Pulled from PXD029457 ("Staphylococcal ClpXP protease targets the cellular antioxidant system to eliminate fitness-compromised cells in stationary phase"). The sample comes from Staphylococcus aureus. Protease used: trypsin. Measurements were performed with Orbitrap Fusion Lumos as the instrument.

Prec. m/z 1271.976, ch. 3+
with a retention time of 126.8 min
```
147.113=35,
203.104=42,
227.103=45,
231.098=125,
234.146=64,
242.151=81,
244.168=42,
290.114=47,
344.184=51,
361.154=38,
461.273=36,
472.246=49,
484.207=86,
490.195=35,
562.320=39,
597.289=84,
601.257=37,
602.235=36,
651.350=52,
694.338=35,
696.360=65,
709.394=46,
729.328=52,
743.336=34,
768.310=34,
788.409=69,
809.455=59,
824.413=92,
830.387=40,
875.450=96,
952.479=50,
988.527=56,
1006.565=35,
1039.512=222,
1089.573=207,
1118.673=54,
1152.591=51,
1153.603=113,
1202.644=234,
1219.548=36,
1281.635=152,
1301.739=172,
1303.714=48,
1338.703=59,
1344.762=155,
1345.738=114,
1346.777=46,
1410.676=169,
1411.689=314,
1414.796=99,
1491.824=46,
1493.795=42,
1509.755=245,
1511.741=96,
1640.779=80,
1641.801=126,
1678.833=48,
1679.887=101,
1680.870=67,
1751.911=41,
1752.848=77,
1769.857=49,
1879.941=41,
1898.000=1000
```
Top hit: TEIQLGGFENLEDEDLIPEEQIVITLSHNNYIK, fairly confident
Chemical formula: C169H265N41O59 | Share of listed intensity explained: 49% | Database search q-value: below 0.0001 | Source protein: DNA gyrase subunit A (gyrA, A0A2C6N655) | Organism: Staphylococcus aureus | Neutral mass: 3812.906 Da | Order not fixed by the main ion series: T1-E2, L5-I17, P18-Q21, N29-I32
Peak assignments: y1 at 147.113; a2 at 203.104; int PE at 227.103; b2 at 231.098; int IQ at 242.151; b3 at 344.184; b4 at 472.246; int PEEQ at 484.207; int PEEQI at 597.289; y5 at 651.350; int PEEQIV at 696.360; y6 at 788.409; y7 at 875.450; y8 at 988.527; y9 at 1089.573; y10 at 1202.644; y11 at 1301.739; y24-NH3++ at 1411.689; y12 at 1414.796; y16 at 1898.000